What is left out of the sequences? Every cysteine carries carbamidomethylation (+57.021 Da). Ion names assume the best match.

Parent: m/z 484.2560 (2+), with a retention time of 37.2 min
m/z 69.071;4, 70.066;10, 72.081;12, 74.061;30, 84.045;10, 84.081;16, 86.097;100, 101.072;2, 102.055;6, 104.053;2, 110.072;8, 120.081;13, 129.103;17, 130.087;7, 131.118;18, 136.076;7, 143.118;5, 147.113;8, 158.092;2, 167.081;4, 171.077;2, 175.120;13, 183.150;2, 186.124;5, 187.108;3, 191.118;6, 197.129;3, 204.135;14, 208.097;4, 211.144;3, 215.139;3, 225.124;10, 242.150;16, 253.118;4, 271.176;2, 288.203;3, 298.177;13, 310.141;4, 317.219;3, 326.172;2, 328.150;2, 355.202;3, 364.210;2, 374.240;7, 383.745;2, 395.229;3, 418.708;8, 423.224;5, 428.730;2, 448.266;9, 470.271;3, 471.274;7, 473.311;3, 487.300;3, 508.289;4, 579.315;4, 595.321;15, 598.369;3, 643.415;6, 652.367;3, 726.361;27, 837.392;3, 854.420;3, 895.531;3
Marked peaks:
- Q-NH3 immonium, 84.045
- L/I immonium, 86.097
- Q immonium, 101.072
- M immonium, 104.053
- Y immonium, 136.076
- y1-NH3+, 158.092
- y1+, 175.120
- b2-NH3+, 225.124
- b2+, 242.150
- y2-NH3+, 271.176
- y2+, 288.203
- y7-H2O++, 418.708
- y4+, 508.289
- y5+, 595.321
- y6+, 726.361
- y7-NH3+, 837.392
- y7+, 854.420
Putative peptide: IQMSGYLR (firm)
Chemical formula: C42H70N12O12S; Error: +1.8 ppm; Backbone bonds with an ion: 6 of 7; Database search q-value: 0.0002; Protein match: Thioesterase family protein (OGH68_27430, A0ABY6ICU6); Protein positions: 199-206; Taxon: Streptomyces peucetius; Observed mass: 966.497 Da

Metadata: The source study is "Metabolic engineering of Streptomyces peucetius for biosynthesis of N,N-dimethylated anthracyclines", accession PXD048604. The sample is from Streptomyces peucetius subsp. caesius. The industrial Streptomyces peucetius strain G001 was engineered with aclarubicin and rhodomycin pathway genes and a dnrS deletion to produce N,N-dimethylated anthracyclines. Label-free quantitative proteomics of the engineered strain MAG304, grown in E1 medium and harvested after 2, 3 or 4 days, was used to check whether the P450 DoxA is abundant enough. Protease: trypsin. Mass spectrometer: Q Exactive HF. Fragmentation method: HCD.